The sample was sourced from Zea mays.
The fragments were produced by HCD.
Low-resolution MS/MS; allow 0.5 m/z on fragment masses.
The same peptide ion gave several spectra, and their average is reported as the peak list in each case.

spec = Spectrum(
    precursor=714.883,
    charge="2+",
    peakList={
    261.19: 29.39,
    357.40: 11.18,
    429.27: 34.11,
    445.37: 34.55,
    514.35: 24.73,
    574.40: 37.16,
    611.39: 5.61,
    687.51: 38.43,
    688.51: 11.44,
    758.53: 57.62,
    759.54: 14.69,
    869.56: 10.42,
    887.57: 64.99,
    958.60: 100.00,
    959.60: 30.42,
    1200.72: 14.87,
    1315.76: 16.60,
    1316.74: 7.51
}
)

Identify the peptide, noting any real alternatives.
IDELAEAIEIANK
Match confidence: almost certain

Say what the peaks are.
958.60  y9
887.57  y8
758.53  y7
687.51  y6
574.40  y5
445.37  y4
959.60  y9 13C
261.19  y2
514.35  a5
1315.76  y12
1200.72  y11
759.54  y7 13C
688.51  y6 13C
869.56  y8-18
1316.74  y12 13C

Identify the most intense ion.
The identity of the m/z 958.60 peak is y9: the last 9 residues (AEAIEIANK), charge 1+.